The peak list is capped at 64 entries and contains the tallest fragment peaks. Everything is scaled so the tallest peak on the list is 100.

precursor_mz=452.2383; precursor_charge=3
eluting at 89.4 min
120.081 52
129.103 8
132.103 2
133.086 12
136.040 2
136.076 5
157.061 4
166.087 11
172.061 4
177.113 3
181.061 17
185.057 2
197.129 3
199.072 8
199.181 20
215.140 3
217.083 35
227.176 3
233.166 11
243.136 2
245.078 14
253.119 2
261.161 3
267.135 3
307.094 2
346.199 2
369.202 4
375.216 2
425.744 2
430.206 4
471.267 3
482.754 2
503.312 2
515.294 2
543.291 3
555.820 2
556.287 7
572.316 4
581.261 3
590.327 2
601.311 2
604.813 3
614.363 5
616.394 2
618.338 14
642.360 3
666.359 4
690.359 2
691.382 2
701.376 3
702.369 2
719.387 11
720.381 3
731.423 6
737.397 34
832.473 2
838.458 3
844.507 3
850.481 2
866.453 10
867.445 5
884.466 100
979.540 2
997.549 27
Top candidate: DELIFARKDTF
P(correct): 99%
Elemental formula: C62H95N15O19 | Precursor mass error: +0.2 ppm | Matched intensity: 69% | Backbone bonds with an ion: 7 of 10 | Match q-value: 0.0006 | Source protein: Cytosolic non-specific dipeptidase (CNDP2, Q96KP4) | Position in protein: 174-184 | Protein's organism: Homo sapiens | Neutral mass: 1353.693 Da | Order not shown by the fragments: D1-E2, R7-D9
What each peak is:
  166.09 y1
  267.14 y2
  666.36 y5
  737.40 y6
  369.20 y6²⁺
  884.47 y7
  997.55 y8
  555.82 y9²⁺
  245.08 b2
  719.39 y6-H2O
  866.45 y7-H2O
  867.45 y7-NH3
  979.54 y8-H2O
  217.08 a2
  199.18 LI-CO internal
  215.14 EL-CO internal
  227.18 LI internal
  233.17 IF-CO internal
  243.14 EL internal
  261.16 IF internal
  375.22 FAR internal
  471.27 ARKD internal
  503.31 FARK internal
  120.08 immonium F

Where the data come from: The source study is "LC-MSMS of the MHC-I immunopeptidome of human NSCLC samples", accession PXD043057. Organism of origin: Homo sapiens. Sample conditions: material: lung tumor tissue; clinical group: non-small cell lung carcinoma; extract: MHC class I immunoprecipitation (W6/32), eluted peptides. The experiment did not involve protease digestion of the sample. Measurements were performed with orbitrap as the instrument.